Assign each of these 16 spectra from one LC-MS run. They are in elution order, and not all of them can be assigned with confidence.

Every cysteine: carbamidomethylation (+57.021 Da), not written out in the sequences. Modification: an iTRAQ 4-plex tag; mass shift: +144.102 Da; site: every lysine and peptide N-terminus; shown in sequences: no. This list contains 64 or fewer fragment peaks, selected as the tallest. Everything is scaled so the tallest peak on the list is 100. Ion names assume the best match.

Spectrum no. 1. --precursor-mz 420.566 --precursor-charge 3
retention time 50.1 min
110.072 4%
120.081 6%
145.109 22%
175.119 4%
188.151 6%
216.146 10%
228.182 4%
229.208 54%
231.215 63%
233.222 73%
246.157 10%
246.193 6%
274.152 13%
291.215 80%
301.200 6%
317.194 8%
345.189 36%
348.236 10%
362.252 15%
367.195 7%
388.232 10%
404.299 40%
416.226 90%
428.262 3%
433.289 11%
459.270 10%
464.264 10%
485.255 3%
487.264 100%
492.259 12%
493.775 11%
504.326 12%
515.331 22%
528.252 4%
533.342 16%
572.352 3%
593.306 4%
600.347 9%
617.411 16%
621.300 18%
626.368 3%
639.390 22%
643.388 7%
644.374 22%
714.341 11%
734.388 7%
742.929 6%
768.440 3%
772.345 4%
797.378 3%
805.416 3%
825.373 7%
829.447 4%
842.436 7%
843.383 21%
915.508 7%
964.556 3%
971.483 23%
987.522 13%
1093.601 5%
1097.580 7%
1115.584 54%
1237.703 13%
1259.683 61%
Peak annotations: y_1 = 291.215 | p = 1259.683 | b_2 = 345.189 | whole tag = 145.109 | y_5 = 617.411 | y_2 = 362.252 | b_1 = 274.152 | y_4 = 504.326 | b_3 = 492.259 | y_3 = 433.289 | y_8^2 = 493.775 | a_1 = 246.157 | a_3 = 464.264 | a_2 = 317.194 | y_7 = 915.508 | F immonium = 120.081 | y_6 = 768.440
Assignment: EAFELAAAK, carrying a sodium ion in place of a proton (+21.982 Da) at an undetermined site
How sure: strong
Protein match: Large ribosomal subunit protein uL16 (rplP, Q5F5T4) | Residues: 116-124

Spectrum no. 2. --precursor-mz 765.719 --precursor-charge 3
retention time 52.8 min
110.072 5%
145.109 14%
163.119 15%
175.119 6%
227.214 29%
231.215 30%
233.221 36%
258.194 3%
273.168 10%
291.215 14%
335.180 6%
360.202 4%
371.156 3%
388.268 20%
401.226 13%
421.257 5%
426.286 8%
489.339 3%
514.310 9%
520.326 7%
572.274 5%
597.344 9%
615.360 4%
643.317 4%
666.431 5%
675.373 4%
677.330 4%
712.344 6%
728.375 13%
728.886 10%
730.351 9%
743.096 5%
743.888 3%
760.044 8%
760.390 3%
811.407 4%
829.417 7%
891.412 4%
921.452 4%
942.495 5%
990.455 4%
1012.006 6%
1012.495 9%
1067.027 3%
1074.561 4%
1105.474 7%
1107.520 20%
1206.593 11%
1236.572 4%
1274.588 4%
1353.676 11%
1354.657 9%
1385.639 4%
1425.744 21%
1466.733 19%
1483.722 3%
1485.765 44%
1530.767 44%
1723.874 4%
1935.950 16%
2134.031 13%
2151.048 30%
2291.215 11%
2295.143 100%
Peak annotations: nothing assigned
Assignment: unassigned

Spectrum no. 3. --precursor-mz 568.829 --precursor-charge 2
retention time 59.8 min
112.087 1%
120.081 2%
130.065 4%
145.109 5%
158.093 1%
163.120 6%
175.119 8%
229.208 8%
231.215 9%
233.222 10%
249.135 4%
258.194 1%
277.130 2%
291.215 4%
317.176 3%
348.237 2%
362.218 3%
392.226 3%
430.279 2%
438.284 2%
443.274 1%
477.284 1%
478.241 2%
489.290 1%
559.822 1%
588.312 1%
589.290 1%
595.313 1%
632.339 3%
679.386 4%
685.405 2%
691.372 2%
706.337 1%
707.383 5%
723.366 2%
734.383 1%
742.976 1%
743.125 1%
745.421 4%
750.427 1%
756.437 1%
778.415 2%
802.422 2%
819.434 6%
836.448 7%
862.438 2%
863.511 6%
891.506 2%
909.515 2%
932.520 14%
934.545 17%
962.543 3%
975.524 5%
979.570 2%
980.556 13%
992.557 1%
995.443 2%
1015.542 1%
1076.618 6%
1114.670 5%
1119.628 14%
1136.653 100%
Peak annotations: p = 1136.653 | a_8 = 934.545 | y_1 = 175.119 | a_7 = 863.511 | whole tag = 145.109 | b_5 = 707.383 | a_5 = 679.386 | b_8 = 962.543 | y_4 = 430.279 | b_7 = 891.506 | b_6 = 778.415 | y_8-NH3 = 862.438 | b_1 = 258.194 | a_6 = 750.427 | b_3 = 443.274 | p-H2O^2 = 559.822 | y_1-NH3 = 158.093 | R-NH3 immonium = 112.087 | y_7-NH3 = 734.383
Assignment: LQGIEALAR with a sodium ion in place of a proton (+21.982 Da) (unlocalised)
How sure: weak

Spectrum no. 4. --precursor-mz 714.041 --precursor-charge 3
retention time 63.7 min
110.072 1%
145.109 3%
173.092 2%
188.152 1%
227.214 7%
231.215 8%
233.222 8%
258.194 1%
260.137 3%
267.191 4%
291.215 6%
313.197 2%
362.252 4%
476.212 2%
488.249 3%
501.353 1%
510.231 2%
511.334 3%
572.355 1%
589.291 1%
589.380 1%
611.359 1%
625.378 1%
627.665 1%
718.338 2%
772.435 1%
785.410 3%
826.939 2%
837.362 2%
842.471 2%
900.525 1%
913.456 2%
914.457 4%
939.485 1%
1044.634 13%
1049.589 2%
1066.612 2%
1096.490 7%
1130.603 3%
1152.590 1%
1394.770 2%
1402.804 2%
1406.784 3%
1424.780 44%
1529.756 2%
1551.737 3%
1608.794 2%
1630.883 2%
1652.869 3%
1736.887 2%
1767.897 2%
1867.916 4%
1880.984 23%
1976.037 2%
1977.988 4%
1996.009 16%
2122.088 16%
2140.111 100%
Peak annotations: p = 2140.111 | y_15 = 1880.984 | y_8 = 1044.634 | b_8 = 1096.490 | y_1 = 291.215 | y_2 = 362.252 | y_13 = 1652.869 | b_3 = 488.249 | whole tag = 145.109 | b_12 = 1551.737 | b_1 = 260.137 | y_14 = 1767.897 | y_13^2 = 826.939 | b_5 = 718.338 | y_4 = 589.380 | y_15^3 = 627.665 | y_4-NH3 = 572.355
Assignment: DLDETQLDALRDQVAK and a sodium ion in place of a proton (+21.982 Da), position not fixed by the fragments
How sure: strong
Protein match: Small ribosomal subunit protein uS13 (rpsM, Q5F5U9) | Residues: 47-62

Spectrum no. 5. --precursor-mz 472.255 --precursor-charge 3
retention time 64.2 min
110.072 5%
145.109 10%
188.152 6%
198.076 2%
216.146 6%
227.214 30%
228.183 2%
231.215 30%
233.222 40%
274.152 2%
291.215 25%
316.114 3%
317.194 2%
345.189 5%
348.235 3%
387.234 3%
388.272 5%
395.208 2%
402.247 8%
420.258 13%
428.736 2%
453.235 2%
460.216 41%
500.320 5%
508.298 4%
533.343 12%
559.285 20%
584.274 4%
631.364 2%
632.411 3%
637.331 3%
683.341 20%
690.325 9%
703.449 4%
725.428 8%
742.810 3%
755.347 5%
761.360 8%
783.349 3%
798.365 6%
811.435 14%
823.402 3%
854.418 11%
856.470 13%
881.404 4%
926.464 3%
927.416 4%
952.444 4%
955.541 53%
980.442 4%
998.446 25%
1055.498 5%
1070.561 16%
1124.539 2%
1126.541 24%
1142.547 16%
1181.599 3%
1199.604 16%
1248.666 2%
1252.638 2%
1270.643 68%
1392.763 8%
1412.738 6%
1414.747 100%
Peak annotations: nothing assigned
Assignment: unidentified

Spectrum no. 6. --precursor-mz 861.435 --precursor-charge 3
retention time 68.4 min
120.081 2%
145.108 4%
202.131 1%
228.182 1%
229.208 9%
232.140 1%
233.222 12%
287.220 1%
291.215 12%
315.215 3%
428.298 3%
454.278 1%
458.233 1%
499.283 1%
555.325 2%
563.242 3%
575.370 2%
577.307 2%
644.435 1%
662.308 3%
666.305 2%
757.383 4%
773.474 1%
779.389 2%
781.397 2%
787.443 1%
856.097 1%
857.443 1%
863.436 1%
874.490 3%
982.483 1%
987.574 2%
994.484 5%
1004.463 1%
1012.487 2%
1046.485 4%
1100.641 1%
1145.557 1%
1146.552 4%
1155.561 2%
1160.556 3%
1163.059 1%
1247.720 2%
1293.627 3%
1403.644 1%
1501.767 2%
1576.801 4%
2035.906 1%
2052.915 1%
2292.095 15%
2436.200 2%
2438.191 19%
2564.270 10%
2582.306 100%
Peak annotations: nothing assigned
Assignment: not identified

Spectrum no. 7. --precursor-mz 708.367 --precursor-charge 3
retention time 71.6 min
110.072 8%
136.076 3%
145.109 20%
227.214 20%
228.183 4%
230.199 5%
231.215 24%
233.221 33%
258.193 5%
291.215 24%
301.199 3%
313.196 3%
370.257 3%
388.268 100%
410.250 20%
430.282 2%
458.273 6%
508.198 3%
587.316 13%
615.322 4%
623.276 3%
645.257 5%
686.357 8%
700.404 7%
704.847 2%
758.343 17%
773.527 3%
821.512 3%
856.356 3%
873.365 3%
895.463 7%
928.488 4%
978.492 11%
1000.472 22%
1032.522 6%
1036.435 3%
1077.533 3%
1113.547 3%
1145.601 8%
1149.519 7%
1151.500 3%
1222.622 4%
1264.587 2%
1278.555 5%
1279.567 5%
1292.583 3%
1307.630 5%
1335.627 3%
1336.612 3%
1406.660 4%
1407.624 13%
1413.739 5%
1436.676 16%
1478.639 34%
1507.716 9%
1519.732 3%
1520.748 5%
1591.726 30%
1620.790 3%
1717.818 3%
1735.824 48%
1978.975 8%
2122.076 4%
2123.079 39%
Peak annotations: y_2 = 388.268 | b_14 = 1735.824 | p = 2123.079 | y_1 = 291.215 | whole tag = 145.109 | b_11 = 1436.676 | b_4 = 587.316 | b_7 = 978.492 | b_12 = 1507.716 | H immonium = 110.072 | y_9 = 1145.601 | y_7 = 895.463 | b_5 = 700.404 | b_3 = 458.273 | y_8 = 1032.522 | a_1 = 230.199 | b_1 = 258.193 | y_11-NH3 = 1406.660 | Y immonium = 136.076 | y_2-H2O = 370.257 | b_14-H2O = 1717.818 | b_13 = 1620.790 | a_3 = 430.282
Assignment: IAEELYDLHGEAIDPK plus a sodium ion in place of a proton (+21.982 Da), site not determined
How sure: strong

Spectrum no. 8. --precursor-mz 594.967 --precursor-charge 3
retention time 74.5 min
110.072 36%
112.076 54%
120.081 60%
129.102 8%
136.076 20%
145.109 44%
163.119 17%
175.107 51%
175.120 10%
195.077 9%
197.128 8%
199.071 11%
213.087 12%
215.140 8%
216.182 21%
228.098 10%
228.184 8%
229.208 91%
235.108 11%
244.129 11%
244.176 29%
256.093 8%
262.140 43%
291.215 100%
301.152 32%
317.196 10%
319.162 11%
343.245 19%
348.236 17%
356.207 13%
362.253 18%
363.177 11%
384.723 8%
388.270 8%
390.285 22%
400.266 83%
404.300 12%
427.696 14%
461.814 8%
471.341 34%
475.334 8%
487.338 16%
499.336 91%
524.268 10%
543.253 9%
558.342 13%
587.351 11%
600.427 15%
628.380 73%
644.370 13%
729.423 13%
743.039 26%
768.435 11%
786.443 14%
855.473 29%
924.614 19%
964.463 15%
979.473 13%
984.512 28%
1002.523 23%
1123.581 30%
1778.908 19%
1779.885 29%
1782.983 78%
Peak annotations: nothing assigned
Assignment: unidentified

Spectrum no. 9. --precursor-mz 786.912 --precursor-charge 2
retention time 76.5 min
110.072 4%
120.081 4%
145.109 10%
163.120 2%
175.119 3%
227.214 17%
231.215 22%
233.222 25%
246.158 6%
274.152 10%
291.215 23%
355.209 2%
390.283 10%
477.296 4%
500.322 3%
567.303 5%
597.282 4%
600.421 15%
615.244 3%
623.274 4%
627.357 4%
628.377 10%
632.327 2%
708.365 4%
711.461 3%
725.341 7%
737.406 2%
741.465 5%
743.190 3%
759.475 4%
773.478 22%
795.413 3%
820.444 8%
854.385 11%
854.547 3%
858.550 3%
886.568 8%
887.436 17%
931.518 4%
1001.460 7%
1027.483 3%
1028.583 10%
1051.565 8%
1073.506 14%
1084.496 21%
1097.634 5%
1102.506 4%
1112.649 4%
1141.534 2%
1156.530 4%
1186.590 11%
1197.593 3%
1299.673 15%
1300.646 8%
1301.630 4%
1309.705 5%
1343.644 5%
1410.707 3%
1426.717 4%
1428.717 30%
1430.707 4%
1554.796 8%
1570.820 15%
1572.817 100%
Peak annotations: p = 1572.817 | y_1 = 291.215 | y_6 = 887.436 | y_10 = 1299.673 | y_8 = 1073.506 | y_9 = 1186.590 | b_1 = 274.152 | whole tag = 145.109 | a_1 = 246.158 | b_3 = 500.322
Assignment: ELLADMENSLK, carrying a sodium ion in place of a proton (+21.982 Da) at an undetermined site
How sure: strong
Protein match: Glycine dehydrogenase (decarboxylating) (gcvP, Q5F761) | Residues: 537-547

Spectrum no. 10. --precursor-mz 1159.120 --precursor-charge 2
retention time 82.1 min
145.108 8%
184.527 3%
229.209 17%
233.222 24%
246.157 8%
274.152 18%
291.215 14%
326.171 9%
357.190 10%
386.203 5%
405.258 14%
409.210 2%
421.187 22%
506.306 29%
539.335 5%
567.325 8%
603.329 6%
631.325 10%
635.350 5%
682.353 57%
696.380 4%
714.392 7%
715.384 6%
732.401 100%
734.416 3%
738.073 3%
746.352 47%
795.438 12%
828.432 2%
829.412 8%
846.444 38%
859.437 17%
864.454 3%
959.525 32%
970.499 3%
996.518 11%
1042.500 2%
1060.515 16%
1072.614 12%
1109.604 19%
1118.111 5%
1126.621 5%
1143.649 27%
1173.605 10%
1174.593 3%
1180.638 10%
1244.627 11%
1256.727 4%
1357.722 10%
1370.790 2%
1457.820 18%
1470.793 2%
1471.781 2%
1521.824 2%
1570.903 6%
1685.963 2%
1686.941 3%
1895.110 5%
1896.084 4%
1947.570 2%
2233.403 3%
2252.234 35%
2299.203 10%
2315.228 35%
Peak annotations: y_5 = 732.401 | b_5-CH4SO = 682.353 | b_5 = 746.352 | y_6 = 846.444 | y_7 = 959.525 | y_3 = 506.306 | y_9 = 1143.649 | b_2 = 421.187 | b_9-CH4SO = 1109.604 | y_12 = 1457.820 | b_1 = 274.152 | b_6 = 859.437 | b_8 = 1060.515 | y_1 = 291.215 | y_2 = 405.258 | y_8 = 1072.614 | b_6-CH4SO = 795.438 | b_8-CH4SO = 996.518 | b_10 = 1244.627 | b_9 = 1173.605 | b_10-CH4SO = 1180.638 | b_4 = 631.325 | b_11 = 1357.722 | b_2-CH4SO = 357.190 | int PLD = 326.171 | y_6-NH3 = 829.412 | a_1 = 246.157 | b_4-CH4SO = 567.325 | whole tag = 145.108 | y_5-H2O = 714.392 | y_5-NH3 = 715.384 | y_13 = 1570.903 | a_4 = 603.329 | y_9-NH3 = 1126.621 | int SNIA = 386.203 | y_4 = 635.350 | y_10 = 1256.727 | y_16 = 1896.084 | y_6-H2O = 828.432 | y_11 = 1370.790 | b_12 = 1470.793 | b_8-H2O = 1042.500
Assignment: EM[Oxidation]PLDISNIAILNPETNK at M+1
How sure: very strong
Matched intensity: 79% | Cleavages seen: 16 of 17 | Protein match: Large ribosomal subunit protein uL24 (rplX, Q5F5T8) | Residues: 60-77

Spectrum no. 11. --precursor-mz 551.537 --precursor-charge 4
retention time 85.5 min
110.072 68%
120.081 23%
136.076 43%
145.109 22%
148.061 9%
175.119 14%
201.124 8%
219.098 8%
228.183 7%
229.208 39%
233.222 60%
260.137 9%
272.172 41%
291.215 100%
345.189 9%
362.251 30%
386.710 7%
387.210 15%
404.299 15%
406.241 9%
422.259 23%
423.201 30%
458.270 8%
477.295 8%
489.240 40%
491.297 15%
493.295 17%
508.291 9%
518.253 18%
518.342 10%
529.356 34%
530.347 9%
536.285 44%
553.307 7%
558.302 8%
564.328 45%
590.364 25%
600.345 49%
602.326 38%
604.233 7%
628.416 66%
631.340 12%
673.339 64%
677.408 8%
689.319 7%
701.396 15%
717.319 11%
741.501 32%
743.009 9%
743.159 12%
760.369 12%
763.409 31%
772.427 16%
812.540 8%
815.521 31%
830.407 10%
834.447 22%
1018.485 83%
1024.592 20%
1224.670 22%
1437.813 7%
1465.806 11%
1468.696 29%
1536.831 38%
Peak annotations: y_1 = 291.215 | b_7 = 1018.485 | H immonium = 110.072 | b_4 = 673.339 | y_4 = 564.328 | b_3 = 536.285 | Y immonium = 136.076 | b_2 = 423.201 | y_2 = 422.259 | whole tag = 145.109 | y_3 = 493.295 | b_5^2 M+1 = 387.210 | b_1 = 260.137 | a_3 = 508.291 | y_5 = 677.408 | b_5^2 = 386.710
Assignment: DYIHVMDLAEGHIAAMK at M+1
How sure: very strong
Matched intensity: 38% | Cleavages seen: 11 of 16

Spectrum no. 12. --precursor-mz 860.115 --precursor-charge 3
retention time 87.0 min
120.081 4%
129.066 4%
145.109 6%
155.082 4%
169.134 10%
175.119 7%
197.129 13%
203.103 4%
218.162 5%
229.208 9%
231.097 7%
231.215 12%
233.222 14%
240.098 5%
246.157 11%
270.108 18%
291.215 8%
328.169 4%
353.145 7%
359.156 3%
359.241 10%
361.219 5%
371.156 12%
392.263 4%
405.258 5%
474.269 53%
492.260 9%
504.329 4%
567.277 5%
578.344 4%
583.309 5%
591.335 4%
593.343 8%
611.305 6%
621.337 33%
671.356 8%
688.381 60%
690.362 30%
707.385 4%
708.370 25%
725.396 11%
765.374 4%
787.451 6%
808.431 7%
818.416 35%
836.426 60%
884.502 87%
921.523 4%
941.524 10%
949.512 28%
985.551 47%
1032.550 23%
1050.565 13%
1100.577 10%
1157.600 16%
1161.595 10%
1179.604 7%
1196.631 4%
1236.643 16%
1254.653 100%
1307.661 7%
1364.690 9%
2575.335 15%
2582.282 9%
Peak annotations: y_8 = 884.502 | b_6 = 836.426 | y_6 = 688.381 | b_3 = 474.269 | y_9 = 985.551 | b_6-H2O = 818.416 | b_4 = 621.337 | b_5-H2O = 690.362 | b_7 = 949.512 | b_5 = 708.370 | b_8-H2O = 1032.550 | y_11 = 1157.600 | int PV = 197.129 | b_8 = 1050.565 | int EQP[Oxidation] = 371.156 | b_1 = 246.157 | y_10 = 1100.577 | int PV-CO = 169.134 | b_9-H2O = 1161.595 | b_2 = 359.241 | y_4 = 492.260 | a_4 = 593.343 | y_6-NH3 = 671.356 | a_6 = 808.431 | b_10 = 1307.661 | b_9 = 1179.604 | int TE = 231.097 | y_1 = 175.119 | int EQP[Oxidation]-H2O = 353.145 | whole tag = 145.109 | y_7 = 787.451 | a_1 = 218.162 | y_3 = 361.219 | a_7 = 921.523 | int TE-CO = 203.103 | F immonium = 120.081 | int PVM = 328.169 | int TEQ = 359.156
Assignment: TIDFSQLTEQP[Oxidation]GDTPVPVMSVR at M+1
How sure: strong
Matched intensity: 70% | Cleavages seen: 19 of 21 | Protein match: tRNA uridine 5-carboxymethylaminomethyl modification enzyme MnmG (mnmG, Q5F5Y0) | Residues: 212-233

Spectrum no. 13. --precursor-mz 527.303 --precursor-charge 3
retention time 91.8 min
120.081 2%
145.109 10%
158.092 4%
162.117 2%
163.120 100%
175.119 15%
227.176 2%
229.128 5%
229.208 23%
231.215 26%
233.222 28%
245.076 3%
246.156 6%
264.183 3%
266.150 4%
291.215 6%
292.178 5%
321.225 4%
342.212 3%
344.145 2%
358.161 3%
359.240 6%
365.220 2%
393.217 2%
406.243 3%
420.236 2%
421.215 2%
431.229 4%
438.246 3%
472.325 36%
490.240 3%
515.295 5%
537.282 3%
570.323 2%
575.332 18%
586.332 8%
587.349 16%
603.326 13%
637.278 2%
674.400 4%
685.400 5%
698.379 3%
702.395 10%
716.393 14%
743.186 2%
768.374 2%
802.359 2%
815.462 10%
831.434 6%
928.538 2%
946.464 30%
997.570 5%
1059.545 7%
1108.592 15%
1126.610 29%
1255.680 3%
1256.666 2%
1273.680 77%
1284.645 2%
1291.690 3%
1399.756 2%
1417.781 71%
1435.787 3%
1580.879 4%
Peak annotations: whole tag = 145.109 | b_4 = 586.332 | y_1 = 291.215 | a_2 = 359.240 | a_1 = 246.156 | b_5 = 685.400 | b_3 = 515.295 | y_2 = 406.243 | y_6-H2O^2 = 438.246
Assignment: ELQAVLNLM[Oxidation]DK at M+2
How sure: very weak

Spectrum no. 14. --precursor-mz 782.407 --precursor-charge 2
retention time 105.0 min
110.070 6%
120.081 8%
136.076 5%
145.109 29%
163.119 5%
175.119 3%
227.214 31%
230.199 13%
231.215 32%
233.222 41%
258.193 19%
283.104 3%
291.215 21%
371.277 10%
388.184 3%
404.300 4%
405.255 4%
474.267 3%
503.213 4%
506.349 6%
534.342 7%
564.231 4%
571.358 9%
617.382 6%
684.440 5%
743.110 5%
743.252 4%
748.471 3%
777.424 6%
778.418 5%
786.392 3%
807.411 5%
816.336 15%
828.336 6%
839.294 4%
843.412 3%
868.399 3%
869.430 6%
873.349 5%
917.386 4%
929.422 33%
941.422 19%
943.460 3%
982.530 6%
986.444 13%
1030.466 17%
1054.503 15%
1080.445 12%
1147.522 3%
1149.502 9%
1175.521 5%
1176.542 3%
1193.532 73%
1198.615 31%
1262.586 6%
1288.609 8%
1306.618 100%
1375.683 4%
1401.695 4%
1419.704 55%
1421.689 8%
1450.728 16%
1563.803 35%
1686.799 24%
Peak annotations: y_11 = 1306.618 | y_10 = 1193.532 | p = 1563.803 | y_8 = 929.422 | b_9 = 1198.615 | whole tag = 145.109 | b_1 = 258.193 | y_9 = 1030.466 | a_1 = 230.199 | b_2 = 371.277 | F immonium = 120.081 | y_11-H2O = 1288.609 | b_3 = 534.342 | a_3 = 506.349 | b_4-H2O = 617.382 | Y immonium = 136.076 | y_10-H2O = 1175.521 | y_4 = 503.213 | int PISED[Cation:Na] = 564.231
Assignment: ILYTPISEDFSI and a sodium ion in place of a proton (+21.982 Da), position not fixed by the fragments
How sure: strong

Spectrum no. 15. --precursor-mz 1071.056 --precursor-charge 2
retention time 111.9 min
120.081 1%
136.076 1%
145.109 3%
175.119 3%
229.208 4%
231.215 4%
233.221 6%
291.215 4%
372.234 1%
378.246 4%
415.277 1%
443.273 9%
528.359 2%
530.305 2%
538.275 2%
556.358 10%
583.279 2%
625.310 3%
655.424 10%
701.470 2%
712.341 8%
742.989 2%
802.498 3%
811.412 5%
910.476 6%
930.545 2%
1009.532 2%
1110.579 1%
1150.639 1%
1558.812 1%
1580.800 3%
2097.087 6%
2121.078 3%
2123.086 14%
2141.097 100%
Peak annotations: p = 2141.097 | whole tag = 145.109 | y_1 = 175.119 | b_4 = 583.279 | y_4 = 530.305 | y_14 = 1558.812
Assignment: TISDETALAMGLIENLQR plus a sodium ion in place of a proton (+21.982 Da), site not determined
How sure: weak

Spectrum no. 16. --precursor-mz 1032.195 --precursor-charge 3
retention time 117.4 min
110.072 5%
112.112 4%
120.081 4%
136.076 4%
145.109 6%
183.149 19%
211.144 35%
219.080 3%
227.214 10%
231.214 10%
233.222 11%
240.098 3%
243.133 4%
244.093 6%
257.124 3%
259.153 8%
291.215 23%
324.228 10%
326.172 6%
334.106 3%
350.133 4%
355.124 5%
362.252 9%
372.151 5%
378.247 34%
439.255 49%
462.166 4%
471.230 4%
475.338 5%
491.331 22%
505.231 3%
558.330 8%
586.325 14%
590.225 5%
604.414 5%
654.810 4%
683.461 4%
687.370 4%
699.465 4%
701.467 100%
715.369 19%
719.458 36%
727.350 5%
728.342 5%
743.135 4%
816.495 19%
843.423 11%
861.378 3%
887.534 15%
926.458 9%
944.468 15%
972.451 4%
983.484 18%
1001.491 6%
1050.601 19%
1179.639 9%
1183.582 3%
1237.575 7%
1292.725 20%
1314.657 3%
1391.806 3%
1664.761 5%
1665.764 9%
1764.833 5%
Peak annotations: y_5 = 719.458 | y_1 = 291.215 | y_13^2 = 843.423 | b_13 = 1665.764 | y_2 = 362.252 | b_1 = 259.153 | b_9 = 1237.575 | whole tag = 145.109 | b_5 = 728.342 | y_3 = 475.338 | b_14 = 1764.833 | H immonium = 110.072 | b_10^2 = 654.810 | F immonium = 120.081 | b_7 = 972.451 | b_3 = 471.230
Assignment: NPN[Deamidated]QEPFHQAVEEVFM[Oxidation]SLDPFLAK at M+2
How sure: moderate
Not ruled out: N[Deamidated]PNQEPFHQAVEEVFM[Oxidation]SLDPFLAK at M+2 [very weak]

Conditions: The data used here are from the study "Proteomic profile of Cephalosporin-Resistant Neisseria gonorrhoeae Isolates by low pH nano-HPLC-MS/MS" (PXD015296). The origin of the sample is Neisseria gonorrhoeae. The study compares the whole-cell proteomes of three extended-spectrum cephalosporin-resistant Neisseria gonorrhoeae clinical isolates with the susceptible reference strain ATCC 49226 to explore resistance mechanisms. All four strains were labelled with iTRAQ 4plex, mixed, and fractionated by high-pH reversed-phase chromatography before low-pH nano-LC-MS/MS. Sample conditions: material: cells; medium: GC agar; time: 20 h growth; extract: whole-cell lysate, tryptic peptides; itraq channels: reference strain ATCC 49226 (114) and three cephalosporin-resistant clinical isolates (115, 116, 117). Enzyme: trypsin. Spectra were acquired on Q Exactive.